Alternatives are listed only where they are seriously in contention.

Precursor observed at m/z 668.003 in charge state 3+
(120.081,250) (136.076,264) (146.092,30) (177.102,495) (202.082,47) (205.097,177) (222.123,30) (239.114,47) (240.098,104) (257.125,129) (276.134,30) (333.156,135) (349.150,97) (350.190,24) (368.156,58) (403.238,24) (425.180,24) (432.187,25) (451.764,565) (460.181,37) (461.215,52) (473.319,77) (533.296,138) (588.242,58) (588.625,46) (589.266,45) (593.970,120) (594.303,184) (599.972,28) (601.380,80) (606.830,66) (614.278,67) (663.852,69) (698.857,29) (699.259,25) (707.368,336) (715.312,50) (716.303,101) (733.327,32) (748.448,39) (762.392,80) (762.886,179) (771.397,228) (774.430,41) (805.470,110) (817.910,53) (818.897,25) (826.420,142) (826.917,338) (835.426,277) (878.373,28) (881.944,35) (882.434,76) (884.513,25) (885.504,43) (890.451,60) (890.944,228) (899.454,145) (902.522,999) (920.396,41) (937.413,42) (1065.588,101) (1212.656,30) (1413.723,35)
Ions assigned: 120.08 (immonium F); 136.08 (immonium Y); 177.10 (a2); 202.08 (SN internal); 205.10 (b2); 257.13 (QQ internal); 276.13 (FQ internal); 333.16 (b3); 349.15 (SNF internal); 403.24 (y7^2+); 425.18 (NFY internal); 451.76 (y8^2+); 461.22 (b4); 473.32 (y4); 533.30 (y9^2+); 599.97 (y15^3+); 601.38 (y5); 606.83 (y10^2+); 663.85 (y11^2+); 698.86 (y12-17^2+); 707.37 (y12^2+); 748.45 (y6); 762.39 (y13-18^2+); 762.89 (y13-17^2+); 771.40 (y13^2+); 805.47 (y7); 826.42 (y14-18^2+); 826.92 (y14-17^2+); 835.43 (y14^2+); 890.45 (y15-18^2+); 890.94 (y15-17^2+); 899.45 (y15^2+); 902.52 (y8); 920.40 (b8-17); 937.41 (b8); 1065.59 (y9); 1212.66 (y10); 1413.72 (y12)
Best match: GFQQQSNFYPGFQGRLK
Reliability: 0.99
Alternative assignments: n/a
Molecular formula: C92H132N26O25; Share of listed intensity explained: 81%; Neutral mass: 2000.987 Da

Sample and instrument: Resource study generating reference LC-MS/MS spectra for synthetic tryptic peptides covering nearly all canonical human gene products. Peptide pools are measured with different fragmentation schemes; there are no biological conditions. Sample conditions: run type: standard. The data were collected using HCD fragmentation. Origin: chemical peptide synthesis.